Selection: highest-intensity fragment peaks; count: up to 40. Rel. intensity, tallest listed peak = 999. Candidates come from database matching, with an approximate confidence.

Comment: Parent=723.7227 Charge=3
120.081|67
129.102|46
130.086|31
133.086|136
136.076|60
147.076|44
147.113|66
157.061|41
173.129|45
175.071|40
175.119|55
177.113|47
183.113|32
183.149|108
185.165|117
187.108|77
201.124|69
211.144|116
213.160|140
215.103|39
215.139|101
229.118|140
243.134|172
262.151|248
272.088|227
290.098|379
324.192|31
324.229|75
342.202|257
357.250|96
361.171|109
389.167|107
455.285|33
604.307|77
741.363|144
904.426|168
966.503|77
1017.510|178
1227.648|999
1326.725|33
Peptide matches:
1. SSDVLEVLVPILYHLNDSR	almost certain, 99%
PTMs: none | Theoretical neutral mass: 2168.1477 Da | Matched intensity: 87% | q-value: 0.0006 | Precursor neutral mass: 2168.146 Da
Peak assignments: 175.119 is y1, 262.151 is y2, 604.307 is y5, 741.363 is y6, 904.426 is y7, 1017.510 is y8, 1227.648 is y10, 1326.725 is y11, 175.071 is b2, 290.098 is b3, 389.167 is b4, 157.061 is b2-H2O, 272.088 is b3-H2O, 147.076 is a2, 361.171 is a4, 183.149 is int(PI-CO), 185.165 is int(VL-CO), 187.108 is int(DV-CO), 201.124 is int(EV-CO), 211.144 is int(PI), 213.160 is int(VL), 215.103 is int(DV), 215.139 is int(LE-CO), 229.118 is int(EV), 243.134 is int(LE), 324.192 is int(VLE-H2O), 324.229 is int(PIL), 342.202 is int(VLE), 455.285 is int(LEVL), 136.076 is imm. Y

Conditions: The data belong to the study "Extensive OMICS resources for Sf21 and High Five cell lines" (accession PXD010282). The study covers Spodoptera frugiperda and Trichoplusia ni. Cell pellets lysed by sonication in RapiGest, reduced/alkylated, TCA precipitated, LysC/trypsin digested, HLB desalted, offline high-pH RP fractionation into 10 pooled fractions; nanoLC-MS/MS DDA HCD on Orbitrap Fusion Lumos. Sample details: strain: Sf21; material: cells; extract: tryptic peptides, high pH reversed-phase prefractionated; method: MaxQuant Andromeda peak list, HCD FTMS. Cleavage enzyme: trypsin. Processing: isotope clusters collapsed and converted to charge 1; other peaks left as measured.